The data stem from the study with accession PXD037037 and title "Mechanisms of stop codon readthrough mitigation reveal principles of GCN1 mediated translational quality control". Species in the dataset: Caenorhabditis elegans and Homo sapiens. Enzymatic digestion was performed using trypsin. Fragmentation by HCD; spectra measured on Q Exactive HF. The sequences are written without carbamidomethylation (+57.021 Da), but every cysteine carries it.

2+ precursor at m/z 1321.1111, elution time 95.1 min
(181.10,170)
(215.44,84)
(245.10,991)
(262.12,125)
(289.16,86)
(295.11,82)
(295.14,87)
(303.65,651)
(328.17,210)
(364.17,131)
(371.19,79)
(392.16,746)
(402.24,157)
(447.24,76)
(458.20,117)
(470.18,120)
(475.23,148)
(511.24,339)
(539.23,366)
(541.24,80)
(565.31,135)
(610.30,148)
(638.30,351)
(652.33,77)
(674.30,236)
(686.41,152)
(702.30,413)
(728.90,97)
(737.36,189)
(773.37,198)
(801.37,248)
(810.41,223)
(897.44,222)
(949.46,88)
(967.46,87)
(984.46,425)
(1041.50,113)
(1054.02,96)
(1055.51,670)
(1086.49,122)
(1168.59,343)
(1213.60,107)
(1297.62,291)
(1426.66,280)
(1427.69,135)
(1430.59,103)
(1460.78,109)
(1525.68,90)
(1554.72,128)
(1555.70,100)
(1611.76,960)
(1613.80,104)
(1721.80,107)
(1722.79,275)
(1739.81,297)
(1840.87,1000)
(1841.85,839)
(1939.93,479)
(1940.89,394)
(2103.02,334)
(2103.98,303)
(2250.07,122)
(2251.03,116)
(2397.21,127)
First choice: PM[+15.9949]FFYVTQGQEEIASSGTSYLNR
Estimated confidence: almost certain
Alternatives: none
Modified residues: oxidation on M2
Formula: C117H173N29O39S
Monoisotopic mass: 2640.2166 Da
Precursor mass error: -3.4 ppm
Matched intensity: 72%
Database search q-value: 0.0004
Protein match: Regulator of nonsense transcripts 1 (UPF1, Q92900)
Position in protein: 756-778
Species: Homo sapiens
Observed mass: 2640.208 Da
Order taken from the database: P1-M2, G17-T18, N22-R23
Explained peaks: 181.10 = b2-CH4SO, 245.10 = b2, 289.16 = y2, 295.11 = int(M[+15.9949]F), 295.14 = int(FF), 328.17 = b3-CH4SO, 364.17 = a3, 392.16 = b3, 402.24 = y3, 458.20 = int(FFY), 475.23 = b4-CH4SO, 511.24 = a4, 539.23 = b4, 565.31 = y4, 638.30 = b5-CH4SO, 652.33 = y5, 674.30 = a5, 702.30 = b5, 737.36 = b6-CH4SO, 773.37 = a6, 801.37 = b6, 810.41 = y7, 897.44 = y8, 967.46 = y9-NH3, 984.46 = y9, 1055.51 = y10, 1168.59 = y11, 1297.62 = y12, 1426.66 = y13, 1554.72 = y14, 1611.76 = y15, 1721.80 = y16-H2O, 1722.79 = y16-NH3, 1739.81 = y16, 1840.87 = y17, 1939.93 = y18, 2103.02 = y19, 2250.07 = y20